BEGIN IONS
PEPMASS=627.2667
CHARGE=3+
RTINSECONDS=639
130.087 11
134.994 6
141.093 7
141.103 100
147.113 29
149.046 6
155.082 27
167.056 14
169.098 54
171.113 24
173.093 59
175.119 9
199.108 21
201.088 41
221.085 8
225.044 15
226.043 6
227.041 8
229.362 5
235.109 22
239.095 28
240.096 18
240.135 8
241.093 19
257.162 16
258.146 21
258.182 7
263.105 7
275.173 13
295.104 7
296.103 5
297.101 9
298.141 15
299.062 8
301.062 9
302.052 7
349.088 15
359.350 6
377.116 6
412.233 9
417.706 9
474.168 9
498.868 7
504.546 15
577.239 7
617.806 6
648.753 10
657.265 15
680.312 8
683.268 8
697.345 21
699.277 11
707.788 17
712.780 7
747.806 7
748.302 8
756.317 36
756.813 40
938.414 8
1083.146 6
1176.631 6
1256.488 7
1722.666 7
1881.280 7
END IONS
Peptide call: AEPAPTGCDTCHGNNHQK
P(correct): 0.99
Modifications: none
Formula: C74H114N26O28S2
Share of listed intensity explained: 43%
Neutral mass: 1878.778 Da
Peak identities: 130.087: y1-NH3, 147.113: y1, 173.093: a2, 201.088: b2, 257.162: y2-H2O, 258.146: y2-NH3, 275.173: y2, 298.141: b3, 377.116: int(TGCD), 412.233: y3, 417.706: y7²⁺, 474.168: int(PTGCD), 577.239: y10²⁺, 648.753: y12-NH3²⁺, 657.265: y12²⁺, 680.312: y6-NH3, 697.345: y6, 699.277: y13-NH3²⁺, 707.788: y13²⁺, 747.806: y14-NH3²⁺, 748.302: y14-NH3²⁺+i, 756.317: y14²⁺, 756.813: y14²⁺+i, 1256.488: y11

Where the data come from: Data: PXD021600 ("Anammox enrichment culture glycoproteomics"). Species listed for the study: Candidatus Kuenenia stuttgartensis and Candidatus Brocadia sapporoensis. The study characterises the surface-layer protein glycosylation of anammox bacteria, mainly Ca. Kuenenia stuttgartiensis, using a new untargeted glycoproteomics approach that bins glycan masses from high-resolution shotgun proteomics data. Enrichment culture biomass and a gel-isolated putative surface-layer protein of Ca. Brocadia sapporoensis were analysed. Experimental condition: material: enrichment culture biomass. Digested with trypsin. The instrument in this experiment was Q Exactive; ions were fragmented by HCD.